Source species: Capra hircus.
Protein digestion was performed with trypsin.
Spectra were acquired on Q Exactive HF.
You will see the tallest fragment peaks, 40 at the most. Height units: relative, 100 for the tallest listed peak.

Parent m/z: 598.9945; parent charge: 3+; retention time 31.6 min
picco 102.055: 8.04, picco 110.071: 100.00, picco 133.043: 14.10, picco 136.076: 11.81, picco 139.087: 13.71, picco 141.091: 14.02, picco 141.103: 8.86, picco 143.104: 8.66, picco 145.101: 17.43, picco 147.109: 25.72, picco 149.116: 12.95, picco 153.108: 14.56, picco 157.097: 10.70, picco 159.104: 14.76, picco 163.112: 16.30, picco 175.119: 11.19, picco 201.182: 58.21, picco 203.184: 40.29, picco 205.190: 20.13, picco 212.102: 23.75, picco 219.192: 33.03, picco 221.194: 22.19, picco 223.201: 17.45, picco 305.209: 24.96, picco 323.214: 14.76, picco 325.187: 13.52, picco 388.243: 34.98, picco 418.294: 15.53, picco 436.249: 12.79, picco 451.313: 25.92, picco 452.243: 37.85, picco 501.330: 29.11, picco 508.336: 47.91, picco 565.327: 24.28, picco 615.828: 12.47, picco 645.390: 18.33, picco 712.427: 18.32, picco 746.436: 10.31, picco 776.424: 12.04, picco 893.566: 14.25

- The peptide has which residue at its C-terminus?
  K, lysine.

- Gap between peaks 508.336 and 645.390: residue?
  For a gap of 137.054, the match is histidine (H), with residue mass 137.059.

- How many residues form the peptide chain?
  It contains 10 residues.

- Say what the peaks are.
  451.313 [y1]; 508.336 [y2]; 645.390 [y3]; 746.436 [y4]; 615.828 [y8++]; 452.243 [b1]; 565.327 [b2]; 776.424 [b4]; 501.330 [b2-CH4SO]; 712.427 [b4-CH4SO]; 110.071 [Imm-H]; 133.043 [Imm-C(cam)]; 305.209 [cleaved tag]

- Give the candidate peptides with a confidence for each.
  (+304.21)-M(+15.99)IPNLC(+57.02)THGK(+304.21) (0.99)

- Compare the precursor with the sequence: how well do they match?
  The error is -7.0 ppm, given a calculated m/z of 598.9987.

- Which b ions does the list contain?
  b1, b2 and b4.

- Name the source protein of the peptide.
  Fibrillin-1 (A0A8C2NW57), residues 1034 to 1043; it is shared, with other genes numbering 1.